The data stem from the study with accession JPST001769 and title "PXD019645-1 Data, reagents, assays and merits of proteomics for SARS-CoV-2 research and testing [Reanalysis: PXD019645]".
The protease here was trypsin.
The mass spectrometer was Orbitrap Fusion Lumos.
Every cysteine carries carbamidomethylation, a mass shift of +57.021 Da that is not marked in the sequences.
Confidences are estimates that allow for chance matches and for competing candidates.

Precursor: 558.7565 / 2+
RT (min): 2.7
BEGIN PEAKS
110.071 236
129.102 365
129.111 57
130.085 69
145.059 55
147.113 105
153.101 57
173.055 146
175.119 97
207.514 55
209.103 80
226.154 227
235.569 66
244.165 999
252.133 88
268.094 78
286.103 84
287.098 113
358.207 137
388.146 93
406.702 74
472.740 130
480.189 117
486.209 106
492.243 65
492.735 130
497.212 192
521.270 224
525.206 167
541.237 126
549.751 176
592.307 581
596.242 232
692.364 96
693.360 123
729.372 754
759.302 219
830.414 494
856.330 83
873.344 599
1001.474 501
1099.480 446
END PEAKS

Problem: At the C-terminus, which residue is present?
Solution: That is lysine (K).

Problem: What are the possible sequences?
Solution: DGNTHAYNPK
Assignment confidence: 99%
Other candidates: none

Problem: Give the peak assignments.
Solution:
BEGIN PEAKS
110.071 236 [imm(H)]
129.102 365 [y(1)-H2O]
129.111 57 [?]
130.085 69 [y(1)-NH3]
145.059 55 [a(2)]
147.113 105 [y(1)]
153.101 57 [?]
173.055 146 [b(2)]
175.119 97 [?]
207.514 55 [?]
209.103 80 [internal HA]
226.154 227 [y(2)-H2O]
235.569 66 [?]
244.165 999 [y(2)]
252.133 88 [?]
268.094 78 [?]
286.103 84 [?]
287.098 113 [b(3)]
358.207 137 [y(3)]
388.146 93 [b(4)]
406.702 74 [y(7)-H2O++]
472.740 130 [?]
480.189 117 [?]
486.209 106 [internal HAYN]
492.243 65 [y(9)-H2O++]
492.735 130 [y(9)-NH3++]
497.212 192 [a(5)]
521.270 224 [y(4)]
525.206 167 [b(5)]
541.237 126 [?]
549.751 176 [prec-H2O++]
592.307 581 [y(5)]
596.242 232 [b(6)]
692.364 96 [?]
693.360 123 [?]
729.372 754 [y(6)]
759.302 219 [b(7)]
830.414 494 [y(7)]
856.330 83 [b(8)-NH3]
873.344 599 [b(8)]
1001.474 501 [y(9)]
1099.480 446 [?]
END PEAKS

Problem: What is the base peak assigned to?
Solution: Assignment for m/z 244.165: y(2), i.e. the last 2 residues (PK), charge 1+.

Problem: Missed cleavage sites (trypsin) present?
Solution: None were missed.

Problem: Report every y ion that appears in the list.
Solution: y1, y2, y3, y4, y5, y6, y7 and y9.

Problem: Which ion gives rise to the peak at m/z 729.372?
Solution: The signal at m/z 729.372 is annotated y(6): the last 6 residues (HAYNPK), charge 1+.